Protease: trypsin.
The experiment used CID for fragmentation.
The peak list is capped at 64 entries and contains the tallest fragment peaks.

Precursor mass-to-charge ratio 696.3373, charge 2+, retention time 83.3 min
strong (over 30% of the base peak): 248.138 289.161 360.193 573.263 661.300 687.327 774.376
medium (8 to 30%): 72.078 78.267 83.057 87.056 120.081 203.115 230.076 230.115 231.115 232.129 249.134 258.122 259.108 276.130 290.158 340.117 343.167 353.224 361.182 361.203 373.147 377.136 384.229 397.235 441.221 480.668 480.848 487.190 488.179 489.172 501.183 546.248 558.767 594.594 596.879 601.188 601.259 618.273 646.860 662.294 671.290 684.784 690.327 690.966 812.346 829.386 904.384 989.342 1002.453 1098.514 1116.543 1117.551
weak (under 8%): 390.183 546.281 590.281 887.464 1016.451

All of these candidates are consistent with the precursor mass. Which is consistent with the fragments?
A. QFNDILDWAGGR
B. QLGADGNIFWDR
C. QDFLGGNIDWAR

Option A: QFNDILDWAGGR. Series b and y, matched ions: 10 for A, 0 for B and 1 for C.

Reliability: very strong, 99%
Assigned peaks: Imm-F = 120.081, internal ND = 230.076, a2 = 248.138, b2-18 = 258.122, b2-17 = 259.108, b2 = 276.130, y3 = 289.161, y4-17 = 343.167, y4 = 360.193, b3-17 = 373.147, b3 = 390.183, b4-18 = 487.190, b4-17 = 488.179, y5 = 546.281, y10^2 = 558.767, b5-17 = 601.259, b5 = 618.273, y6 = 661.300, p-18^2 = 687.327, y7 = 774.376, b7-17 = 829.386, y8 = 887.464, y10-18 = 1098.514, y10 = 1116.543